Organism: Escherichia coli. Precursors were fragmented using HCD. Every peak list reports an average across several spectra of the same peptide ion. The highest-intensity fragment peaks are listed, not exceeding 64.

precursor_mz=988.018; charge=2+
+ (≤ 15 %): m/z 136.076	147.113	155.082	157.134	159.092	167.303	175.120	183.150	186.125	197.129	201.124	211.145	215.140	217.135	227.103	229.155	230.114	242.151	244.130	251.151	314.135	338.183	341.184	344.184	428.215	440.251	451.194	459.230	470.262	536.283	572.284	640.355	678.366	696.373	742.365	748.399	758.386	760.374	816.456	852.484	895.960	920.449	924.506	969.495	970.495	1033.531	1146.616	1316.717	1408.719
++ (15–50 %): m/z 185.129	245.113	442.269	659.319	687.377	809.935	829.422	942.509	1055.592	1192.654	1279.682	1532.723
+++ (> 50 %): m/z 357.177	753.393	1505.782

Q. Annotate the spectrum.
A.
| m/z | ion |
|---|---|
| 175.120 | y1 |
| 338.183 | y2 |
| 572.284 | y4 |
| 659.319 | y5 |
| 758.386 | y6 |
| 829.422 | y7 |
| 942.509 | y8 |
| 1055.592 | y9 |
| 1192.654 | y10 |
| 1279.682 | y11 |
| 1408.719 | y12 |
| 1505.782 | y13 |
| 753.393 | y13++ |
| 809.935 | y14++ |
| 895.960 | y16++ |
| 185.129 | b2 |
| 242.151 | b3 |
| 357.177 | b4 |
| 470.262 | b5 |
| 920.449 | b9 |
| 1033.531 | b10 |
| 1146.616 | b11 |
| 1316.717 | b13 |
| 157.134 | a2 |
| 442.269 | a5 |
| 183.150 | int IP-CO |
| 211.145 | int IP |
| 227.103 | int PE |
| 251.151 | int HI |
| 314.135 | int PES |
| 451.194 | int PESH |
| 136.076 | immonium Y |

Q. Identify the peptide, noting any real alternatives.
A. {"ALGDIPESHILAVSSFYR": 0.99}

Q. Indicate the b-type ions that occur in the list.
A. b2, b3, b4, b5, b9, b10, b11 and b13.

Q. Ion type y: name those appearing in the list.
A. y1, y2, y4, y5, y6, y7, y8, y9, y10, y11, y12, y13, y14 and y16.

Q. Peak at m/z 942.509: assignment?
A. m/z: 942.509 | Ion: y8 | Description: the last 8 residues (LAVSSFYR), charge 1+